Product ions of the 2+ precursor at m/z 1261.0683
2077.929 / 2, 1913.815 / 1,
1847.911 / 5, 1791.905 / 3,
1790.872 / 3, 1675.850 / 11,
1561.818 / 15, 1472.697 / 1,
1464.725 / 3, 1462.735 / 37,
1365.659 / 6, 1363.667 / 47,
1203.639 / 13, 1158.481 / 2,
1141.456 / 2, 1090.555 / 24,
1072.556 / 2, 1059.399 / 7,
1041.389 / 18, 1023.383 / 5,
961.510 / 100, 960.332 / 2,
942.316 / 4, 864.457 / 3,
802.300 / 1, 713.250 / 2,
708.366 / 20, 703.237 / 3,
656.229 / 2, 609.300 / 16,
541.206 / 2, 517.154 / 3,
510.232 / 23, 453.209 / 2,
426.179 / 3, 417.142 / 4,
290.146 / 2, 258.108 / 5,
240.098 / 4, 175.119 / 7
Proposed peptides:
  EQWDDGN[+0.9840]NVVC[+57.0215]LEPGVVVGYDR: fairly high
Error: -0.3 ppm
Explained intensity: 93%
Backbone bonds with an ion: 18 of 21
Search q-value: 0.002
Source protein: Arginine deiminase (arcA, P13981)
Residues: 353-374
Residues whose order the peaks leave open: E1-Q2, G15-V16
Peak assignments:
- 175.119: y1
- 290.146: y2
- 453.209: y3
- 510.232: y4
- 609.300: y5
- 708.366: y6
- 864.457: y8
- 961.510: y9
- 1090.555: y10
- 1203.639: y11
- 1363.667: y12
- 1462.735: y13
- 1561.818: y14
- 1675.850: y15
- 1790.872: y16
- 1847.911: y17
- 2077.929: y19
- 258.108: b2
- 960.332: b8
- 1059.399: b9
- 1158.481: b10
- 240.098: b2-18
- 426.179: b3-18
- 541.206: b4-18
- 656.229: b5-18
- 713.250: b6-18
- 942.316: b8-18
- 1041.389: b9-18
- 1141.456: b10-17
- 417.142: internal-WDD

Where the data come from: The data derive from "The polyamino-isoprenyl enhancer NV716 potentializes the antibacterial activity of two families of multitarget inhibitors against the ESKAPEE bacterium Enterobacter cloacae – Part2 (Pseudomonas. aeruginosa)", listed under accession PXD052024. Source organism: Pseudomonas aeruginosa BWHPSA046. Sample details: strain: PAO1; material: total cell lysate; extract: streptavidin enrichment of desthiobiotin-clicked proteins. Digestion protease: trypsin. Spectra from Q Exactive Plus. Where isotope peaks gave a fragment's charge, it was converted to its singly charged m/z.